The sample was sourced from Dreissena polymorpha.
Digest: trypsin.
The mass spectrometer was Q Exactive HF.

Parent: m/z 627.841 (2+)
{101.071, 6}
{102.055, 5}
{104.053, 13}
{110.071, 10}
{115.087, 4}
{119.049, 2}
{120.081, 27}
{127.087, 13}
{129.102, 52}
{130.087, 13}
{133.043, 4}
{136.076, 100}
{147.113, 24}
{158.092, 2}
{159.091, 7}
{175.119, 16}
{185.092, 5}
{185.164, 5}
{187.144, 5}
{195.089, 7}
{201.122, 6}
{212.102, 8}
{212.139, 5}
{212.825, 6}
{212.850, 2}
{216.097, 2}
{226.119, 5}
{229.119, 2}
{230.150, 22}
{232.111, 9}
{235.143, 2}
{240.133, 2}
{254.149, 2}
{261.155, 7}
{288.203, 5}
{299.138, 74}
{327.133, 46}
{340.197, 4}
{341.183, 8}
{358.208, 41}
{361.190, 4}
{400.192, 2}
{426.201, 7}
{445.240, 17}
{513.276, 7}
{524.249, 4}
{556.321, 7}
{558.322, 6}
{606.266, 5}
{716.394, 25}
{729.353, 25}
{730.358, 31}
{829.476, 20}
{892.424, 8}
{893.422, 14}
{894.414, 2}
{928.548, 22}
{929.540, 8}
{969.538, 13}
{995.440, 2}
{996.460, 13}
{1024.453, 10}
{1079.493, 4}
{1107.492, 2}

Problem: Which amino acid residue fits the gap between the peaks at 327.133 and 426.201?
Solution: The peaks are 99.068 apart, matching valine (V) with residue mass 99.068.

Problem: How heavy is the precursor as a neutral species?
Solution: A neutral mass of 1253.667 Da follows from (m/z − 1.00728) × 2.

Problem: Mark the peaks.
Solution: 147.113: y1, 261.155: y2, 358.208: y3, 445.240: y4, 558.322: y5, 716.394: y7, 829.476: y8, 928.548: y9, 327.133: b2, 426.201: b3, 129.102: y1-H2O, 130.087: y1-NH3, 340.197: y3-H2O, 341.183: y3-NH3, 299.138: a2, 185.092: int SP, 201.122: int LS, 212.102: int PN, 136.076: Y immonium

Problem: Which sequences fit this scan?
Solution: YYVLSALSPNK - 0.99